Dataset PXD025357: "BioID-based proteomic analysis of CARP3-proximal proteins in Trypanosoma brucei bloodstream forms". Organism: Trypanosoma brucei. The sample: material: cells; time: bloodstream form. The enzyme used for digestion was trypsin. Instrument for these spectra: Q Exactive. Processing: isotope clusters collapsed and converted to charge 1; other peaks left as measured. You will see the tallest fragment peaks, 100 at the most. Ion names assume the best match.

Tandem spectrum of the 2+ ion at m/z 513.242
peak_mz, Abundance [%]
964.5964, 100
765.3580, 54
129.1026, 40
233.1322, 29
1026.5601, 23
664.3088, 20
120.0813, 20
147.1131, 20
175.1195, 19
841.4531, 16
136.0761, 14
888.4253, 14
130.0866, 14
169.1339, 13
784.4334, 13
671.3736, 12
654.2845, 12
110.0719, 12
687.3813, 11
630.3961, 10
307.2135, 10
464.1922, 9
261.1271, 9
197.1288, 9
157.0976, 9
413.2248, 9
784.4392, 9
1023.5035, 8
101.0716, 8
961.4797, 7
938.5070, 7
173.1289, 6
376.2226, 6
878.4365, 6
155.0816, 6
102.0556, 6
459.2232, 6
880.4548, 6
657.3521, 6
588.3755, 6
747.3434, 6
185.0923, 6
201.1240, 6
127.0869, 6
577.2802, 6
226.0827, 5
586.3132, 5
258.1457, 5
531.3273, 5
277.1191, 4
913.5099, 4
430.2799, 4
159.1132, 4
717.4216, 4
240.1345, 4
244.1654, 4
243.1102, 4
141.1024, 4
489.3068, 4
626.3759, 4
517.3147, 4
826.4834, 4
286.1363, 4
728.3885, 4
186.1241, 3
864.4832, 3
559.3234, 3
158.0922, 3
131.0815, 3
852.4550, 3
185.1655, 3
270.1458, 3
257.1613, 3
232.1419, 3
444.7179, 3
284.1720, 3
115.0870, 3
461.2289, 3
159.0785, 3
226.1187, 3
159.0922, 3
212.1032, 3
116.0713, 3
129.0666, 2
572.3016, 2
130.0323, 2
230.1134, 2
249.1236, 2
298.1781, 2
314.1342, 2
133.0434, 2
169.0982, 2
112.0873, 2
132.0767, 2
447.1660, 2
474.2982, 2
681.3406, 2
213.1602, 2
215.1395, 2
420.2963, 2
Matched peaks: [(175.1195, "y1 +R"), (464.1922, "y3 +C[Carbamidomethyl]E"), (577.2802, "y4 +I"), (664.3088, "y5 +S"), (765.3580, "y6 +T"), (878.4365, "y7 +L"), (261.1271, "b2 +M[Oxidation]L"), (158.0922, "y1-NH3"), (447.1660, "y3-NH3"), (747.3434, "y6-H2O"), (197.1288, "b2-CH4SO"), (298.1781, "b3-CH4SO"), (233.1322, "a2"), (102.0556, "immonium E"), (112.0873, "immonium R-NH3"), (133.0434, "immonium C(cam)")]
Assignment: M[Oxidation]LTSIC[Carbamidomethyl]ER
Chance of being right: 99%
Formula: C40H72N12O15S2 | Monoisotopic mass: 1024.4682 Da | Explained intensity: 23% | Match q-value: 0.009 | Order not shown by the fragments: C6-E7